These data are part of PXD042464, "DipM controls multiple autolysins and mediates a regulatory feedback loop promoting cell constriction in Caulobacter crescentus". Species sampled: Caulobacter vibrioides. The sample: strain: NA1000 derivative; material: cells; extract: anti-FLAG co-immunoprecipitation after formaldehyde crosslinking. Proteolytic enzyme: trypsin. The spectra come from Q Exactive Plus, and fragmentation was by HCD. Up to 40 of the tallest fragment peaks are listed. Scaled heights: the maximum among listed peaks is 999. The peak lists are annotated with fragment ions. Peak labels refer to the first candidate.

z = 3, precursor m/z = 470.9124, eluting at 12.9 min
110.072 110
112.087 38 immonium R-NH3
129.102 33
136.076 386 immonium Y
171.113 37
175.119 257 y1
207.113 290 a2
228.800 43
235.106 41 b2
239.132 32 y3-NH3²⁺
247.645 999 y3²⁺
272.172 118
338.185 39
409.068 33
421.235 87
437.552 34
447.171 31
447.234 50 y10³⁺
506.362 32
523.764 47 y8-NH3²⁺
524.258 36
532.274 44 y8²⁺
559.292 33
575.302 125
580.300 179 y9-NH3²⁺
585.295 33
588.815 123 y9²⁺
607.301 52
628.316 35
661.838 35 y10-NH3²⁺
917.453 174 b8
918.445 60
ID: AYLNRPSDYRR, fairly high
PTMs: none; Molecular formula: C61H95N21O18; Precursor error: -0.7 ppm; Explained intensity: 73%; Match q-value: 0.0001; Protein: Peptidoglycan binding domain/FecR protein (CCNA_03435, A0A0H3CEX3); Taxon: Caulobacter vibrioides; Order not fixed by the main ion series: N4-D8, Y9-R10